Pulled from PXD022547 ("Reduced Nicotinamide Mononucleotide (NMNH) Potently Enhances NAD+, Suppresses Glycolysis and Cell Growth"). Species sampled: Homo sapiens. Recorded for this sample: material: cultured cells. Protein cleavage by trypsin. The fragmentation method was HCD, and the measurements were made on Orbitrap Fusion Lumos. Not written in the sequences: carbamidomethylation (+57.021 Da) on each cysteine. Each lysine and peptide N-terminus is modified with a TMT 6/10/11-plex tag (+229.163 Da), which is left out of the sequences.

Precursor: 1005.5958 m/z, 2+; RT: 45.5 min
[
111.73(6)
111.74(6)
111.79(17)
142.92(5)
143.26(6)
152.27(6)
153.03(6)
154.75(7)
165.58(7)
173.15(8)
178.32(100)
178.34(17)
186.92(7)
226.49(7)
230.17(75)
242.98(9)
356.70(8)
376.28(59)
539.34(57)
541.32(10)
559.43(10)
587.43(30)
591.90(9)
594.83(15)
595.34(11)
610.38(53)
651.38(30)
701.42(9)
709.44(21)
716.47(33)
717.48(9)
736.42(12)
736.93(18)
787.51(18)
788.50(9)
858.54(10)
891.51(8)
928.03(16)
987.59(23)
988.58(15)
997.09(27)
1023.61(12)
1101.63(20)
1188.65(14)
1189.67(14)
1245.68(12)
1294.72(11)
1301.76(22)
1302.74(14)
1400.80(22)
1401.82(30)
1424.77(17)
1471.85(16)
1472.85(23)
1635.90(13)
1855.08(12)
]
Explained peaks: y1 +K 376.28, y2 +Y 539.34, y3 +A 610.38, y4 +V 709.44, y7 +NSL 1023.61, y10 +AAE 1294.72, b1 +K 587.43, b2 +E 716.47, b3 +A 787.51, b4 +A 858.54, b5 +E 987.59, b6 +N 1101.63, b7 +S 1188.65, b7++ 594.83, b8 +L 1301.76, b8++ 651.38, b9 +V 1400.80, b10 +A 1471.85, a1 559.43, precursor-NH3++ 997.09, cleaved tag 230.17, b10 13C 1472.85
Proposed sequence: KEAAENSLVAYK
Posterior probability: 0.99
Other candidates: none
Mods: only the fixed ones; Elemental formula: C82[13C]12H155N18[15N]3O26; Calculated monoisotopic mass: 2009.1766 Da; Mass error: +0.2 ppm; Bonds covered: 11 of 11; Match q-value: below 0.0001; Protein match: 14-3-3 protein epsilon (YWHAE, P62258); Location: 142-153; Measured neutral mass: 2009.177 Da; Order not shown by the fragments: none